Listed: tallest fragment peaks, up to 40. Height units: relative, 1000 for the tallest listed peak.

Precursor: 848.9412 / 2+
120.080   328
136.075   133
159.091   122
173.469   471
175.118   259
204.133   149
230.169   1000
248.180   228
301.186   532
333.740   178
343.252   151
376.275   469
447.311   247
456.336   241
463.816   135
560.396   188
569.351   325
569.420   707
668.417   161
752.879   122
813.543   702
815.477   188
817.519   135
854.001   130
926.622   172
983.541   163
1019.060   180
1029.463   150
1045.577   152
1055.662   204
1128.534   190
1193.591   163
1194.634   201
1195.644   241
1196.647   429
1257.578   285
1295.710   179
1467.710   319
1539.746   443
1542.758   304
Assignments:
ion	m/z
y1	175.118
y8	1029.463
y9	1128.534
y10	1257.578
b3	569.351
b4	668.417
b5	815.477
b8	1193.591
immonium F	120.080
intact tag	230.169
Proposed sequence: (tmt)-PIEVFMC(cam)SVVMR
Estimated confidence: secure, 99%
PTMs: a TMT 6/10/11-plex tag on the N-terminus and carbamidomethylation on C7 | Calculated mass: 1695.8713 Da | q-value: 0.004 | Protein: Small COPII coat GTPase SAR1 (CTHT_0024190, G0S5B2) | Position in protein: 164-175 | Protein's organism: Chaetomium thermophilum

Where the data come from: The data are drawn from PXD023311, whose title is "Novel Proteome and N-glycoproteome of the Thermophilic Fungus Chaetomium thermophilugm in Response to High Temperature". Source species: Thermochaetoides thermophila. Sample details: strain: CGMCC 3.17990; material: mycelium; medium: CCM medium; time: 3 days growth; temperature: 30, 50 and 55 °C mixed in one TMT set; fraction: 13. Digested with trypsin. The instrument in this experiment was Q Exactive Plus; ions were fragmented by HCD.